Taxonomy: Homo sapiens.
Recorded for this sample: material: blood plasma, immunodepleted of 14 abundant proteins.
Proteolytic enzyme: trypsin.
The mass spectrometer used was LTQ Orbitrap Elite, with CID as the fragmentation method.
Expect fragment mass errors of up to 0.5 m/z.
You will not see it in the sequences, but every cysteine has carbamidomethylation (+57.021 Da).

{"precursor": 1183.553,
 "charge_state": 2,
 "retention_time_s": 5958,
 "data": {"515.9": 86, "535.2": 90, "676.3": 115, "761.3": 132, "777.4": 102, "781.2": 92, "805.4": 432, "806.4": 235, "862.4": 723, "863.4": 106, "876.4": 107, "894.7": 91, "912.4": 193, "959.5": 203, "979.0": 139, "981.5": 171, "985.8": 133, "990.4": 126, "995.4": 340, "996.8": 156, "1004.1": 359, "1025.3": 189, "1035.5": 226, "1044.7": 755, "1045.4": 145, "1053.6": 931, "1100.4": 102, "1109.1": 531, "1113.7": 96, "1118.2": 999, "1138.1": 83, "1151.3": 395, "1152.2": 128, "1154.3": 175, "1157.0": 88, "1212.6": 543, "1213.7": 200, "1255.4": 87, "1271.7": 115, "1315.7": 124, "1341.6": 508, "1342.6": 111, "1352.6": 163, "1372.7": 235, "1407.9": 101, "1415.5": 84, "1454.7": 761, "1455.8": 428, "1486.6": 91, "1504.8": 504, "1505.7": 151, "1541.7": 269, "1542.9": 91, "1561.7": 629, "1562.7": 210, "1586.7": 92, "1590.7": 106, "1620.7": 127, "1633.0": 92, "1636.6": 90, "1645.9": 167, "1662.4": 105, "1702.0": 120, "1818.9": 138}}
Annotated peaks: 676.3 b5; 777.4 a6; 805.4 b6; 806.4 b6 13C; 862.4 b7; 863.4 b7 13C; 912.4 y7; 959.5 b8; 1004.1 b17^2; 1025.3 y8; 1053.6 b18^2; 1113.7 b10; 1118.2 b19^2; 1212.6 b11; 1213.7 b11 13C; 1341.6 b12; 1342.6 b12 13C; 1454.7 b13; 1455.8 b13 13C; 1486.6 y13-H2O; 1504.8 y13; 1505.7 y13 13C; 1541.7 b14; 1542.9 b14 13C; 1561.7 y14; 1562.7 y14 13C; 1818.9 y16
Peptide matches: {"RLDYQEGPPGVEISCW[Dioxidation]SVEL": "85%", "other": "15%"}
PTMs: dioxidation on W16
Elemental formula: C103H156N26O36S
Calculated mass: 2365.0896 Da
Explained intensity: 60%
Cleavages seen: 13 of 19
Protein: Inter-alpha-trypsin inhibitor heavy chain H4 (ITIH4, Q14624)
Position in protein: 911-930
Protein's organism: Homo sapiens
Order taken from the database: R1-Y4, P9-G10, C15-S17